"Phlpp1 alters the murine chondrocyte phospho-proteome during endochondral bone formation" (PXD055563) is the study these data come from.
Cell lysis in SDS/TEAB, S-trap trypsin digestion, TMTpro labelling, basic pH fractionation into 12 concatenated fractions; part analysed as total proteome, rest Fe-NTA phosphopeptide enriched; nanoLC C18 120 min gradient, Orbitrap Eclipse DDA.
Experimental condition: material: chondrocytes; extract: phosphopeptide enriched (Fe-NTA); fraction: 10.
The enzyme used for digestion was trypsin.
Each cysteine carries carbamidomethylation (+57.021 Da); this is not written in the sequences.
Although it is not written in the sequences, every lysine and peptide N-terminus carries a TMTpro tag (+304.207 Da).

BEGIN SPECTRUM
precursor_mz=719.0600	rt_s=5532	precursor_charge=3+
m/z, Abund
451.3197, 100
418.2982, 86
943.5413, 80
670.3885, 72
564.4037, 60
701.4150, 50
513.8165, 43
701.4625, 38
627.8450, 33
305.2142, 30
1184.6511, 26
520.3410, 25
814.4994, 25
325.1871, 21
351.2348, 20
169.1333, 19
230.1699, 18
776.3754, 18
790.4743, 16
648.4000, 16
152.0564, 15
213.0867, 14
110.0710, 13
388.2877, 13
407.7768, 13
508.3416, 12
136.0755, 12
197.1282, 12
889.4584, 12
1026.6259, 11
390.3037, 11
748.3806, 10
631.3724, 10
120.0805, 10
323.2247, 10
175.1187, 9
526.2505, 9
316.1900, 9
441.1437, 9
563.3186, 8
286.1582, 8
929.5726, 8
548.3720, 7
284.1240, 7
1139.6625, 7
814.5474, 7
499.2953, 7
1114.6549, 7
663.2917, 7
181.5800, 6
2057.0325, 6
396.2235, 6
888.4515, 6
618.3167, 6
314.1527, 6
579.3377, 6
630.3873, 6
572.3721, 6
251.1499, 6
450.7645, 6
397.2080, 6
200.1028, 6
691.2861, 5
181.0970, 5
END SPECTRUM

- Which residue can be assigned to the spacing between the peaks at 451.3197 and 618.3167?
  The gap is 166.9970, which matches serine (S) with phosphorylation, residue mass 166.9984.

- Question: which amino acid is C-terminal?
  K = lysine.

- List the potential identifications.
  LPGELEPVQAAQS(ph)K, probability 99%

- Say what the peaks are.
  284.1240 PGE internal | 305.2142 whole tag | 325.1871 PVQ internal | 390.3037 a1 | 396.2235 PVQA internal | 397.2080 PGEL internal | 418.2982 b1 | 451.3197 y1 | 520.3410 y2-H3PO4 | 526.2505 PGELE internal | 572.3721 b3 | 618.3167 y2 | 648.4000 y3-H3PO4 | 701.4150 b4 | 790.4743 y5-H3PO4 | 814.4994 b5 | 888.4515 y5 | 943.5413 b6 | 1114.6549 y8-H3PO4 | 1139.6625 b8